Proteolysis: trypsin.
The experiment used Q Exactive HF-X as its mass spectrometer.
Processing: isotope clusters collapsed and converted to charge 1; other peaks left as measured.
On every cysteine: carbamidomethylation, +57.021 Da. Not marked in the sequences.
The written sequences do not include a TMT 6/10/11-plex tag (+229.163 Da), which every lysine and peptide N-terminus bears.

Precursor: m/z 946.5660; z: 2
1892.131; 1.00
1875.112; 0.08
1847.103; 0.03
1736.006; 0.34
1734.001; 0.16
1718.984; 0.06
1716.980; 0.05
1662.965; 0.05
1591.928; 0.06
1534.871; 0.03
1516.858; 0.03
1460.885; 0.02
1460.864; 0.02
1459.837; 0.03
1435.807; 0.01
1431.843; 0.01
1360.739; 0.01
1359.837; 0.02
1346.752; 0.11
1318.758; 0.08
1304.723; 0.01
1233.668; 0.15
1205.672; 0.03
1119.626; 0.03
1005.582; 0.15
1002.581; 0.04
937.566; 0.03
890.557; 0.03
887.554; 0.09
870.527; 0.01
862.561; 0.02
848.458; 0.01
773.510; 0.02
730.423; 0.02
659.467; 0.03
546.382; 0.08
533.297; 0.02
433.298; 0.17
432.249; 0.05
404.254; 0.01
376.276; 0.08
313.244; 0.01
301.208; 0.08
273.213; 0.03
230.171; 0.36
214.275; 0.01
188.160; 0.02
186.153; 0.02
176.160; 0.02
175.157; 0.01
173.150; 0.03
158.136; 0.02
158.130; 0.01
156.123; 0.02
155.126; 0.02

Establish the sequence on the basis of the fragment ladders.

At charge 2+, a precursor m/z of 946.5660 gives a neutral mass of 1891.117 Da.

y ladder, read from the C-terminal end, beginning with water plus a proton (19.018):
y1 376.276: +357.258 = K(+229.16)
y2 433.298: +57.022 = G
y3 546.382: +113.084 = L/I
y4 659.467: +113.085 = L/I
y5 773.510: +114.043 = N
y6 887.554: +114.044 = N
y7 1002.581: +115.027 = D
y8 1359.837: +357.256 = K(+229.16)
y9 1460.885: +101.048 = T
y10 1591.928: +131.043 = M
Taking the last y ion from MH+ leaves 300.20 = A with the terminal +229.16

Start at 1.007 (a proton) and follow the b series from the N-terminus:
b1 301.208: +300.201 = A with the terminal +229.16
b2 432.249: +131.041 = M
b3 533.297: +101.048 = T
b4 890.557: +357.260 = K(+229.16)
b5 1005.582: +115.025 = D
b6 1119.626: +114.044 = N
b7 1233.668: +114.042 = N
b8 1346.752: +113.084 = L/I
b9 1459.837: +113.085 = L/I
b10 1516.858: +57.021 = G
What is left from the last b ion to MH+ less water: 357.26 = K(+229.16)

The spectrum matches AMTKDNNLLGK, whose calculated mass is 1891.117 Da. These steps cannot tell L from I.

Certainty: high
Ion assignments: {"230.171": "intact tag", "273.213": "a1", "301.208": "b1", "376.276": "y1", "404.254": "a2", "432.249": "b2", "433.298": "y2", "533.297": "b3", "546.382": "y3", "659.467": "y4", "730.423": "b9²⁺", "773.510": "y5", "862.561": "a4", "870.527": "y6-NH3", "887.554": "y6", "890.557": "b4", "937.566": "prec-H2O²⁺", "1002.581": "y7", "1005.582": "b5", "1119.626": "b6", "1205.672": "a7", "1233.668": "b7", "1318.758": "a8", "1346.752": "b8", "1359.837": "y8", "1431.843": "a9", "1459.837": "b9", "1460.885": "y9", "1516.858": "b10", "1591.928": "y10", "1892.131": "prec"}